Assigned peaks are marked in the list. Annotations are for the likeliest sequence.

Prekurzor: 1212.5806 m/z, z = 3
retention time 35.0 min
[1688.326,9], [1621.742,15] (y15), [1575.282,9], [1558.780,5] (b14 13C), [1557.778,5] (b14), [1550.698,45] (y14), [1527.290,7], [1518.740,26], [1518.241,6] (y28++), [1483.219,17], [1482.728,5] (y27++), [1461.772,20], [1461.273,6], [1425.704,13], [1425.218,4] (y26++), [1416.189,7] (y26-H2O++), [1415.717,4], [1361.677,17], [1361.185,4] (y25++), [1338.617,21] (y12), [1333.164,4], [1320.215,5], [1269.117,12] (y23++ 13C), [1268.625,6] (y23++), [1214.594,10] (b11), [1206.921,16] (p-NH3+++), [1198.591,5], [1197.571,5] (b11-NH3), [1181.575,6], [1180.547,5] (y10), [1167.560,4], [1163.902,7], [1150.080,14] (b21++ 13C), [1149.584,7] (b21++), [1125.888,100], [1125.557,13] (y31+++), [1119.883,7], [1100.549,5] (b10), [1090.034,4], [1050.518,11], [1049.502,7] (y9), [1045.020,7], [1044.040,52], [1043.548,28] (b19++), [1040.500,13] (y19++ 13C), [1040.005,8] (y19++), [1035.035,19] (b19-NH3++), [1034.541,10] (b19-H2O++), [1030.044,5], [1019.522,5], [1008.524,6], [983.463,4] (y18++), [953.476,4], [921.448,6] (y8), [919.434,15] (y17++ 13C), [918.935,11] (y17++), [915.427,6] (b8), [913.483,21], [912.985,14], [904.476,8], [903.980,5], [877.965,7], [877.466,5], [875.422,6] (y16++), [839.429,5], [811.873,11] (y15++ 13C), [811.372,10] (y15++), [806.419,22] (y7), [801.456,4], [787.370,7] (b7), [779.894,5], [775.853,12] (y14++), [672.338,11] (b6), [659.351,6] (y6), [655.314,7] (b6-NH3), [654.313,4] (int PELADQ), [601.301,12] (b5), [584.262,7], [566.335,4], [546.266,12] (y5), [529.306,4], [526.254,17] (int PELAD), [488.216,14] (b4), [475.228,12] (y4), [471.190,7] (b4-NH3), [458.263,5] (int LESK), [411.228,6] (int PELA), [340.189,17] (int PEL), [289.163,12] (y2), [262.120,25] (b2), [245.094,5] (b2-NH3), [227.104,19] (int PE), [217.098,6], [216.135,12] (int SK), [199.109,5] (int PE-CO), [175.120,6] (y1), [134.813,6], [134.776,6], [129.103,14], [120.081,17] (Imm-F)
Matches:
  FNPELADQGKNPFVLESKAPDGTMQDFLAGENR, probability 90%
Chemical formula: C159H243N43O53S | Monoisotopic mass: 3634.7362 Da | Intensity explained: 57% | Backbone bonds with an ion: 24 of 32 | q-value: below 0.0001 | Organism: Nitratidesulfovibrio vulgaris

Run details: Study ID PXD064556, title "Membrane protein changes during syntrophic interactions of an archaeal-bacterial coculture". Organisms in this study: Nitratidesulfovibrio vulgaris str. Hildenborough and Methanococcus maripaludis S2. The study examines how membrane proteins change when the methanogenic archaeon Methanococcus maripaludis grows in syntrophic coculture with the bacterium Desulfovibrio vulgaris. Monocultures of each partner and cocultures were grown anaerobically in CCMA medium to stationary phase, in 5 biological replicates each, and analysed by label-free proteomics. Conditions of this sample: material: whole cells; medium: CCMA medium, anaerobic, 37 °C; time: stationary phase. Protein cleavage by trypsin. Peptides were fragmented with HCD and the spectra were recorded on Orbitrap Exploris 480.